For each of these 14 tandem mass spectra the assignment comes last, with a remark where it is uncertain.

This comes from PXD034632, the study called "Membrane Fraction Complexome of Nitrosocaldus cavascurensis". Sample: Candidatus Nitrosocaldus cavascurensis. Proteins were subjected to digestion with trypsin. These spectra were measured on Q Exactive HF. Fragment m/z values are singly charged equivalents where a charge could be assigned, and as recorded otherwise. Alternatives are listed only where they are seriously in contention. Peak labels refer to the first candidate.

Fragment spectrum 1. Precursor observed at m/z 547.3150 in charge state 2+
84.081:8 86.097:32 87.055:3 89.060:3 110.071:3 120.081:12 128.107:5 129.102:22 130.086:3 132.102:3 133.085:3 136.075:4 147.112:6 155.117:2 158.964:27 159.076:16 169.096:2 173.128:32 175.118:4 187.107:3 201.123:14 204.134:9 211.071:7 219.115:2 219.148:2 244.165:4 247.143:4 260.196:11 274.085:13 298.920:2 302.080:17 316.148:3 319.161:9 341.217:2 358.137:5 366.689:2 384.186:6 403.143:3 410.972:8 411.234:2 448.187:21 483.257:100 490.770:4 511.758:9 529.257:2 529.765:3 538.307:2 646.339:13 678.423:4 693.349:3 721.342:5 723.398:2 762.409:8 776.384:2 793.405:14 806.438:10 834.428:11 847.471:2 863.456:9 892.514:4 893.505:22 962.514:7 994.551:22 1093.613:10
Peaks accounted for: 132.10 [y1 +I]; 260.20 [y2 +K]; 723.40 [y6]; 893.51 [y8 +GL]; 994.55 [y9 +T]; 201.12 [b2 +VT]; 721.34 [b7]; 834.43 [b8 +I]; 962.51 [b9 +K]; 173.13 [a2]; 693.35 [a7]; 806.44 [a8]; 538.31 [precursor-H2O++]; 1093.61 [precursor]; 84.08 [K-NH3 immonium]; 86.10 [L/I immonium]; 87.06 [N immonium]
Proposed sequence: VTGLDNVIKI + a sodium ion in place of a proton (+21.982 Da) (site open)
Confidence: fairly confident, 90%

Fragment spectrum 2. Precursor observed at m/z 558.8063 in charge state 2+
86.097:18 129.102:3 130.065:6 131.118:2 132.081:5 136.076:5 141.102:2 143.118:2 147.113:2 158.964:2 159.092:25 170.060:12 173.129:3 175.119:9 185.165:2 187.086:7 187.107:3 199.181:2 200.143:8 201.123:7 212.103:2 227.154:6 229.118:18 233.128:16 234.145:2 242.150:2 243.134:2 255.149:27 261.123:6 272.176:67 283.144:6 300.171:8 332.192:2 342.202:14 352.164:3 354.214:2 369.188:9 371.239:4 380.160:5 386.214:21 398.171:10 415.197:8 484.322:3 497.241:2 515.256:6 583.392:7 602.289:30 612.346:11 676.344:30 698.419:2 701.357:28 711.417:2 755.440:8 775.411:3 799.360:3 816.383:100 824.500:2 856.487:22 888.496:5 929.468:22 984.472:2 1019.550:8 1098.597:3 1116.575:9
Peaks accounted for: 175.12 [y1 +R]; 371.24 [y3 +PV]; 484.32 [y4 +I]; 583.39 [y5 +V]; 698.42 [y6 +D]; 755.44 [y7 +G]; 856.49 [y8 +T]; 1019.55 [y9 +Y]; 261.12 [b2 +PY]; 354.21 [y3-NH3]; 233.13 [a2]; 86.10 [L/I immonium]; 136.08 [Y immonium]
Proposed sequence: PYTGDVIPVR
Confidence: confident, 99%
Molecular formula: C51H81N13O15
Mass error: +0.5 ppm
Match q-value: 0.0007

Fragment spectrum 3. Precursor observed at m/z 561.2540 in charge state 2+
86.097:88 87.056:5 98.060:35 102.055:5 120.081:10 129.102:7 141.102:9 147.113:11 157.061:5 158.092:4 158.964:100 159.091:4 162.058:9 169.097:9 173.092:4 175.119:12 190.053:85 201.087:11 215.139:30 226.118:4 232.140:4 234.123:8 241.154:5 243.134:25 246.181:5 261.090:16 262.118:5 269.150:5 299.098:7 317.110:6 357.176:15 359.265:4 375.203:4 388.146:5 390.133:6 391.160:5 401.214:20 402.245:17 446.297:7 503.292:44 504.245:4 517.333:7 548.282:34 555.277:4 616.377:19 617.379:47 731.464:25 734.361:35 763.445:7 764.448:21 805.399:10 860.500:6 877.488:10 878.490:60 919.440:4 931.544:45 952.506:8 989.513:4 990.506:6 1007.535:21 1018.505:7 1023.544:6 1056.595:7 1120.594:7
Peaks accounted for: 175.12 [y1 +R]; 401.21 [y3 +PE]; 548.28 [y4 +F]; 734.36 [y5 +W]; 805.40 [y6 +A]; 919.44 [y7 +N]; 317.11 [b3 +N(+0.98)SN]; 388.15 [b4 +A]; 158.09 [y1-NH3]; 299.10 [b3-H2O]; 87.06 [N immonium]; 102.06 [E immonium]; 120.08 [F immonium]; 159.09 [W immonium]
Proposed sequence: N(+0.98)SNAWFPER
Confidence: fairly confident, 90%
Molecular formula: C50H68N14O16
Mass error: -0.3 ppm
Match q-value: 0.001

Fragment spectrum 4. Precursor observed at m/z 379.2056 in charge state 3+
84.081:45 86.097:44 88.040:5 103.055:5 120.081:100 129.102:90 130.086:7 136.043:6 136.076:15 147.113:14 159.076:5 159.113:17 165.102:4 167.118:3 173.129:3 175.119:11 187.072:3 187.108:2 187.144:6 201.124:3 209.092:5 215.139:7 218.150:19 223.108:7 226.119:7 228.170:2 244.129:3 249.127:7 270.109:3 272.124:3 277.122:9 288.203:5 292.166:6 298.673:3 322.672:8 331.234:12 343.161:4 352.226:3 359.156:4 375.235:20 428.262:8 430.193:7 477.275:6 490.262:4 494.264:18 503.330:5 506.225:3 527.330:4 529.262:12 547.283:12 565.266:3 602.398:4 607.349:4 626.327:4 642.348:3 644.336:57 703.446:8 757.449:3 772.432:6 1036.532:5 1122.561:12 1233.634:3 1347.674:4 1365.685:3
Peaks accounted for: 147.11 [y1 +K]; 218.15 [y2 +A]; 331.23 [y3 +I]; 494.26 [y4 +M(+31.99)]; 607.35 [y5 +L]; 1036.53 [y9]; 228.17 [b2 +VK]; 529.26 [b5 +DAD]; 642.35 [b6 +L]; 129.10 [y1-H2O]; 130.09 [y1-NH3]; 201.12 [y2-NH3]; 84.08 [K-NH3 immonium]; 86.10 [L/I immonium]; 88.04 [D immonium]
Proposed sequence: VKDADLM(+31.99)IAK
Confidence: fairly confident, 90%
Molecular formula: C48H86N12O17S
Mass error: -0.4 ppm
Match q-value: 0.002

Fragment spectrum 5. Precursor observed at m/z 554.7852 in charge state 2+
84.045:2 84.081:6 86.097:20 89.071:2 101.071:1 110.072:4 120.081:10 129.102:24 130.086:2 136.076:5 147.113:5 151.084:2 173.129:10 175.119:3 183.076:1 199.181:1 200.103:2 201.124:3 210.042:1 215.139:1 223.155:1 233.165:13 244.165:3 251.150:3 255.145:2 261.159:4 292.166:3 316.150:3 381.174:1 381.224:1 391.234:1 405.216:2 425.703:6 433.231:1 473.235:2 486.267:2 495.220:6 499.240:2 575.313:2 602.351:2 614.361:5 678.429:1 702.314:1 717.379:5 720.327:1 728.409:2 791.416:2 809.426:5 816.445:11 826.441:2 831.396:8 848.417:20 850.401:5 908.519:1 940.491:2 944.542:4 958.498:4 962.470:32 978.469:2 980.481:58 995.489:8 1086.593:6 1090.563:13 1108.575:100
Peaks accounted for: -
Proposed sequence: no peptide assigned

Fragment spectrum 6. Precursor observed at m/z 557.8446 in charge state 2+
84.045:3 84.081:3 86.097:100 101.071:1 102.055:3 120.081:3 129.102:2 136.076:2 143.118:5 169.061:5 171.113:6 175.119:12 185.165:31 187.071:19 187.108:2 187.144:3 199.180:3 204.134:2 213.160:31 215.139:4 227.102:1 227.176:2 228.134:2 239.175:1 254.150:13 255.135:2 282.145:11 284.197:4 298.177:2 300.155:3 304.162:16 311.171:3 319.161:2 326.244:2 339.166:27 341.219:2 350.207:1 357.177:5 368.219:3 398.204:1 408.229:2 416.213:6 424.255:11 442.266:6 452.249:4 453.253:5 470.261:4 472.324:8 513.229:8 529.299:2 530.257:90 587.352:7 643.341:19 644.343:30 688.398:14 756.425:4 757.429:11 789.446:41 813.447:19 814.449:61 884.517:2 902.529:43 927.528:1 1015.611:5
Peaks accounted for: -
Proposed sequence: unknown

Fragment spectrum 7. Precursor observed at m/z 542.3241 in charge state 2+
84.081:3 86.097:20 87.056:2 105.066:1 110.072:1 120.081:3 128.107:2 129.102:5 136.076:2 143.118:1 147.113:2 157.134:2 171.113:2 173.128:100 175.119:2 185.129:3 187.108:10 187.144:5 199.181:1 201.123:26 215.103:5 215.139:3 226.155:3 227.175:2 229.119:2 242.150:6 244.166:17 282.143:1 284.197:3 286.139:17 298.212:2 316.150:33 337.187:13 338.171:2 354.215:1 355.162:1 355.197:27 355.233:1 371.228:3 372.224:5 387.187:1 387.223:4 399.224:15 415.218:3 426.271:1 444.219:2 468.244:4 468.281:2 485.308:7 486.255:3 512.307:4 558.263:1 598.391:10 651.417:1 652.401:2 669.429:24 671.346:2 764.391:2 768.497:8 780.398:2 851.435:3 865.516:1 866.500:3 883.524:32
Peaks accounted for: 147.11 [y1 +K]; 244.17 [y2 +P]; 372.22 [y3 +Q]; 485.31 [y4 +L]; 598.39 [y5 +I]; 669.43 [y6 +A]; 768.50 [y7 +V]; 883.52 [y8 +D]; 201.12 [b2 +SI]; 316.15 [b3 +D]; 415.22 [b4 +V]; 486.26 [b5 +A]; 129.10 [y1-H2O]; 226.16 [y2-H2O]; 354.22 [y3-H2O]; 355.20 [y3-NH3]; 468.28 [y4-NH3]; 652.40 [y6-NH3]; 865.52 [y8-H2O]; 866.50 [y8-NH3]; 468.24 [b5-H2O]; 173.13 [a2]; 387.22 [a4]; 143.12 [internal VA-CO]; 157.13 [internal AI-CO]; 171.11 [internal VA]; 185.13 [internal AI]; 187.11 [internal DV-CO]; 199.18 [internal IL-CO]; 215.10 [internal DV]; 227.18 [internal IL]; 229.12 [internal ID]; 242.15 [internal LQ]; 284.20 [internal VAI]; 286.14 [internal DVA]; 298.21 [internal AIL]; 355.23 [internal ILQ]; 399.22 [internal IDVA]; 426.27 [internal AILQ]; 84.08 [K-NH3 immonium]; 86.10 [L/I immonium]
Proposed sequence: SIDVAILQPK
Confidence: leaning, 75%

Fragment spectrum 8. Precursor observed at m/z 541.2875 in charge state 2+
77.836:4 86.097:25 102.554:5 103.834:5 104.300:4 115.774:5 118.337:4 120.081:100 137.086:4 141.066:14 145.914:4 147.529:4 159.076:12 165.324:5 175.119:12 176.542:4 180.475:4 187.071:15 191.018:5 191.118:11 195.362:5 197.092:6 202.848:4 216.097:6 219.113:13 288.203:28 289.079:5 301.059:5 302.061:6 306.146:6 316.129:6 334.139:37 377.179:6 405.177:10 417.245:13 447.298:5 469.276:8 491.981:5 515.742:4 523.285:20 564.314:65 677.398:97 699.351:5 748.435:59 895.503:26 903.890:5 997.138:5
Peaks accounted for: 175.12 [y1 +R]; 288.20 [y2 +L]; 417.25 [y3 +E]; 564.31 [y4 +F]; 677.40 [y5 +L]; 748.44 [y6 +A]; 895.50 [y7 +F]; 187.07 [b2 +AD]; 334.14 [b3 +F]; 405.18 [b4 +A]; 316.13 [b3-H2O]; 159.08 [a2]; 306.15 [a3]; 377.18 [a4]; 191.12 [internal FA-CO]; 219.11 [internal FA]; 86.10 [L/I immonium]; 120.08 [F immonium]
Proposed sequence: ADFALFELR
Confidence: confident, 99%
Molecular formula: C51H76N12O14
Mass error: +0.0 ppm
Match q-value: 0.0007

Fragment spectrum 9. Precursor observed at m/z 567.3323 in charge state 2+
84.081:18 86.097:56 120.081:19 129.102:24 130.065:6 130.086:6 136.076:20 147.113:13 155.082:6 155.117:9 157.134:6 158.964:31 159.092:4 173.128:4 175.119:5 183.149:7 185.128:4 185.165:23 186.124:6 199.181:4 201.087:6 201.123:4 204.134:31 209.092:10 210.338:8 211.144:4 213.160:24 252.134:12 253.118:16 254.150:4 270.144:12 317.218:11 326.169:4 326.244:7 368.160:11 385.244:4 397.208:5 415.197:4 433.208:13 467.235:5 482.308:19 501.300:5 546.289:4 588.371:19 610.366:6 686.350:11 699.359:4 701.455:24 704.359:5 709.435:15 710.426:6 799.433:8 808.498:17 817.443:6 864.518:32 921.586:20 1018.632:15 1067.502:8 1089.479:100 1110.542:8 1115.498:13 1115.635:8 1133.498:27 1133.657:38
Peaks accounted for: 147.11 [y1 +K]; 204.13 [y2 +G]; 317.22 [y3 +L]; 588.37 [y6 +GTL]; 701.46 [y7 +L]; 864.52 [y8 +Y]; 270.14 [b2 +(+26.02)-DK]; 433.21 [b3 +Y]; 546.29 [b4 +L]; 704.36 [b6 +GT]; 817.44 [b7 +L]; 129.10 [y1-H2O]; 130.09 [y1-NH3]; 186.12 [y2-H2O]; 252.13 [b2-H2O]; 253.12 [b2-NH3]; 415.20 [b3-H2O]; 686.35 [b6-H2O]; 799.43 [b7-H2O]; 1133.66 [precursor]; 385.24 [internal LGTL]; 84.08 [K-NH3 immonium]; 86.10 [L/I immonium]; 136.08 [Y immonium]
Proposed sequence: (+26.02)-DKYLGTLLGK
Confidence: fairly confident, 85%
Mass error: +0.7 ppm
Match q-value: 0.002

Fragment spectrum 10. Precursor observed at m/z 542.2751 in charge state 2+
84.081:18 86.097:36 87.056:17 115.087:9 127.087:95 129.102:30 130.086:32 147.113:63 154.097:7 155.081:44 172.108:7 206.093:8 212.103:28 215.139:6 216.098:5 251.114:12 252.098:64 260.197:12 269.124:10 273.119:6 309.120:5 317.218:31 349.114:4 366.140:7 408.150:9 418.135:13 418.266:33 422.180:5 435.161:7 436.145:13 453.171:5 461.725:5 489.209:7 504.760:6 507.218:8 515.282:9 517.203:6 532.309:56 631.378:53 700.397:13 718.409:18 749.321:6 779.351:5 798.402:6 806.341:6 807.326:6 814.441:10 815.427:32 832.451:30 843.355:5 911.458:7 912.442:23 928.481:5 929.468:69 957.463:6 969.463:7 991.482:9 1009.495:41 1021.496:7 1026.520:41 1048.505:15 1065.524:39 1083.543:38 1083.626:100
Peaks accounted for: 147.11 [y1 +K]; 260.20 [y2 +I]; 317.22 [y3 +G]; 418.27 [y4 +T]; 532.31 [y5 +N]; 631.38 [y6 +V]; 718.41 [y7 +S]; 815.43 [y8 +N(-17.03)]; 929.47 [y9 +N]; 1026.52 [y10 +P]; 155.08 [b2 +GP]; 269.12 [b3 +N]; 366.14 [b4 +N(-17.03)]; 453.17 [b5 +S]; 129.10 [y1-H2O]; 130.09 [y1-NH3]; 515.28 [y5-NH3]; 700.40 [y7-H2O]; 798.40 [y8-NH3]; 911.46 [y9-H2O]; 912.44 [y9-NH3]; 1009.50 [y10-NH3]; 504.76 [y10-H2O++]; 251.11 [b3-H2O]; 252.10 [b3-NH3]; 349.11 [b4-NH3]; 435.16 [b5-H2O]; 436.15 [b5-NH3]; 749.32 [b8-H2O]; 806.34 [b9-H2O]; 807.33 [b9-NH3]; 127.09 [a2]; 1083.54 [precursor]; 212.10 [internal PN]; 216.10 [internal NT]; 273.12 [internal NTG]; 309.12 [internal PNN(-17.03)]; 84.08 [K-NH3 immonium]; 86.10 [L/I immonium]; 87.06 [N immonium]
Proposed sequence: GPNN(-17.03)SVNTGIK
Confidence: tentative, 55%
Other possibilities: GPN(-17.03)NSVNTGIK, doubtful, 20%
The doubt is over which residue is modified.

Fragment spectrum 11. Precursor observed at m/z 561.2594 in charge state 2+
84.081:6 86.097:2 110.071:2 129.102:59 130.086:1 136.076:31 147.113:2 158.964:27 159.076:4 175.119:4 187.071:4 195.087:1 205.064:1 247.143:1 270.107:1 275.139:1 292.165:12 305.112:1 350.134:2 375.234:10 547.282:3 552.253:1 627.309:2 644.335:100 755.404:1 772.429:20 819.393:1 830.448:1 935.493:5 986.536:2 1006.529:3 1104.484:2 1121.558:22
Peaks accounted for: 147.11 [y1 +K]; 129.10 [y1-H2O]; 130.09 [y1-NH3]; 552.25 [precursor-H2O++]; 84.08 [K-NH3 immonium]; 86.10 [L/I immonium]; 136.08 [Y immonium]
Proposed sequence: QSYSTGDTLK plus a sodium ion in place of a proton (+21.982 Da), site not determined
Confidence: doubtful, 30%

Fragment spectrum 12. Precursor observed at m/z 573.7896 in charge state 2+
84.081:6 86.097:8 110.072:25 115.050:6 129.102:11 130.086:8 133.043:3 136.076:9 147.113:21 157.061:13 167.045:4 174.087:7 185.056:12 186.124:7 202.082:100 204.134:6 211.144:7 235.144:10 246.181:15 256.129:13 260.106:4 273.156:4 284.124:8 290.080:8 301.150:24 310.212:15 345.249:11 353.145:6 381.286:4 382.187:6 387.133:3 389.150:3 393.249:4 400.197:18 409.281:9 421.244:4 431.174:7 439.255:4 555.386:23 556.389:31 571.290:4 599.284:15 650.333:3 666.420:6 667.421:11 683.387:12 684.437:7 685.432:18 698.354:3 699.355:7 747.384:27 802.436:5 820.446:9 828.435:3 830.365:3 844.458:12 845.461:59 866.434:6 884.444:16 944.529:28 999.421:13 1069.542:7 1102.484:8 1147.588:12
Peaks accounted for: 147.11 [y1 +K]; 204.13 [y2 +G]; 650.33 [y5 +WM(+15.99)I]; 747.38 [y6 +P]; 884.44 [y7 +H]; 400.20 [b3 +YVH]; 830.37 [b6 +PWM(+15.99)]; 129.10 [y1-H2O]; 130.09 [y1-NH3]; 186.12 [y2-H2O]; 683.39 [y6-CH4SO]; 820.45 [y7-CH4SO]; 382.19 [b3-H2O]; 235.14 [a2]; 431.17 [internal PWM(+15.99)]; 84.08 [K-NH3 immonium]; 86.10 [L/I immonium]; 110.07 [H immonium]; 136.08 [Y immonium]
Proposed sequence: YVHPWM(+15.99)IGK
Confidence: leaning, 75%
Other possibilities: YVHPW(+15.99)MIGK, doubtful, 20%
The doubt is over which residue is modified.

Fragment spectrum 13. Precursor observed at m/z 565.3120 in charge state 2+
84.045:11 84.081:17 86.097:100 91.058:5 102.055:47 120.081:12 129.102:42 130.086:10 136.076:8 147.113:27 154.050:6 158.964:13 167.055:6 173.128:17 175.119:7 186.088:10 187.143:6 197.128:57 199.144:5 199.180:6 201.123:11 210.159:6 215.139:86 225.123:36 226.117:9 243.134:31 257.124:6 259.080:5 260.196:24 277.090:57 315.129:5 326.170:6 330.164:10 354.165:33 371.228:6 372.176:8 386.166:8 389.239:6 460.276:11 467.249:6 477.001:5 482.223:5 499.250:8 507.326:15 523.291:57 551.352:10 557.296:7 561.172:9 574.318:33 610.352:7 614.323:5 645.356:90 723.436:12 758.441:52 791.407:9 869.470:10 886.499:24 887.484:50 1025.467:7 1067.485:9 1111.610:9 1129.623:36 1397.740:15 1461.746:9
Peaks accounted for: 147.11 [y1 +K]; 260.20 [y2 +L]; 389.24 [y3 +E]; 460.28 [y4 +A]; 574.32 [y5 +N]; 645.36 [y6 +A]; 758.44 [y7 +L]; 887.48 [y8 +E]; 243.13 [b2 +EL]; 372.18 [b3 +E]; 129.10 [y1-H2O]; 130.09 [y1-NH3]; 371.23 [y3-H2O]; 557.30 [y5-NH3]; 869.47 [y8-H2O]; 225.12 [b2-H2O]; 354.17 [b3-H2O]; 467.25 [b4-H2O]; 102.06 [a1]; 215.14 [a2]; 186.09 [internal AN]; 257.12 [internal ANA]; 315.13 [internal NAE]; 386.17 [internal ANAE]; 84.05 [E-H2O immonium]; 84.08 [K-NH3 immonium]; 86.10 [L/I immonium]
Proposed sequence: ELELANAELK
Confidence: fairly confident, 90%
Molecular formula: C49H84N12O18
Mass error: +6.0 ppm
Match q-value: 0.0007

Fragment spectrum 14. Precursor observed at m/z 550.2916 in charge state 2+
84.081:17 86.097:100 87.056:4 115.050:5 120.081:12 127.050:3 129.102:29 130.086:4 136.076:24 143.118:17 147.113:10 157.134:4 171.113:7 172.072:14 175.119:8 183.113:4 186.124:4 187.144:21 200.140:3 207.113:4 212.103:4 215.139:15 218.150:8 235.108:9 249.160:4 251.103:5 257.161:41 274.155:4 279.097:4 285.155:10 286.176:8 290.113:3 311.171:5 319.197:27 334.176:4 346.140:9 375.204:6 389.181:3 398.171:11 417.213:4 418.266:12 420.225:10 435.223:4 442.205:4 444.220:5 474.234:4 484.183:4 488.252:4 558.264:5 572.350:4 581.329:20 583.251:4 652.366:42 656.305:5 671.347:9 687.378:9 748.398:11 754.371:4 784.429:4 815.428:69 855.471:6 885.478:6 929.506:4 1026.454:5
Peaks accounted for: 147.11 [y1 +K]; 218.15 [y2 +A]; 319.20 [y3 +T]; 418.27 [y4 +V]; 581.33 [y5 +Y]; 652.37 [y6 +A]; 815.43 [y7 +Y]; 115.05 [b2 +GG]; 172.07 [b3 +G]; 285.16 [b4 +L]; 129.10 [y1-H2O]; 130.09 [y1-NH3]; 200.14 [y2-H2O]; 87.06 [a2]; 257.16 [a4]; 143.12 [internal GL-CO]; 171.11 [internal GL]; 207.11 [internal YA-CO]; 235.11 [internal YA]; 334.18 [internal GLY]; 398.17 [internal YAY]; 435.22 [internal AYVT]; 84.08 [K-NH3 immonium]; 86.10 [L/I immonium]; 136.08 [Y immonium]
Proposed sequence: GGGLYAYVTAK
Confidence: confident, 99%
Molecular formula: C51H78N12O15
Mass error: -2.1 ppm
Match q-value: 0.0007